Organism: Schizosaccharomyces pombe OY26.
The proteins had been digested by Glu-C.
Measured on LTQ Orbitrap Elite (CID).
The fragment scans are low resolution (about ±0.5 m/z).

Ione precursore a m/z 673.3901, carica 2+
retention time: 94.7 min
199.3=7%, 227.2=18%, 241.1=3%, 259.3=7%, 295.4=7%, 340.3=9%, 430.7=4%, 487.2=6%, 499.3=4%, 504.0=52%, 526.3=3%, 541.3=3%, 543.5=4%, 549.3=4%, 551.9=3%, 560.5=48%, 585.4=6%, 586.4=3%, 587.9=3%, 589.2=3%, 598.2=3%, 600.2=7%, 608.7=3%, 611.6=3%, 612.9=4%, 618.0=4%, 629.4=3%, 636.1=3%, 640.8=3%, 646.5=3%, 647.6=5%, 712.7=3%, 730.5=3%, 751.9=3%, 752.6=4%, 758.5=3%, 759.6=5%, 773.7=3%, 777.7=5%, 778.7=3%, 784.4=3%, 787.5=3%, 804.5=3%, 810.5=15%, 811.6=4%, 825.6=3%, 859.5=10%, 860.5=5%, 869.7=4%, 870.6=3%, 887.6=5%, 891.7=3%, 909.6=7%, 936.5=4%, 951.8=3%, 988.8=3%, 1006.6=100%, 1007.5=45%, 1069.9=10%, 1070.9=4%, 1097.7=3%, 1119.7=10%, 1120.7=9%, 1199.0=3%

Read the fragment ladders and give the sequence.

Neutral mass 1344.766 Da (precursor m/z 673.3901, 2+).

y ladder as read from the C-terminus, with water plus a proton (19.018) as the base:
y 810.5: +791.5 = a gap, left open
y 909.6: +99.1 = V
y 1006.6: +97.0 = P
y 1119.7: +113.1 = L/I
Subtract the last y ion from the whole peptide (MH+): 226.1 = tentatively E + P, or L/I + L/I, order unknown

b ions, from the N-terminus, starting at a proton (1.007):
b2 227.2: +226.2 = tentatively E + P, or L/I + L/I, order unknown
b3 340.3: +113.1 = L/I
b 1069.9: +729.6 = a gap, left open
Delta mass, final b ion to full peptide (MH+ minus water): 257.9 = perhaps E + E

Given the precursor mass, the b ion at 1069.9 and the y ion at 810.5 break bonds that are 533.6 apart: a gap, left open

These singly charged ions give only part of the sequence: [226.2]LPV[533.6][257.9]. I and L are not distinguished.

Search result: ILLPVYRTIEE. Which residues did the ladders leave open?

Gap 226.2 -> IL (226.168)
Gap 533.6 -> YRTI (533.296)
Gap 257.9 -> EE (258.085)
Total: 1344.765 Da calculated, 1344.766 Da from the precursor.

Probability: 0.99
Marked peaks: a2 199.3 | b2 227.2 | b3 340.3 | y8^2 504.0 | y9^2 560.5 | y5-18 629.4 | y6 810.5 | y6 iso1 811.6 | y7 909.6 | y8 1006.6 | y8 iso1 1007.5 | b9 1069.9 | b9 iso1 1070.9 | y9 1119.7 | y9 iso1 1120.7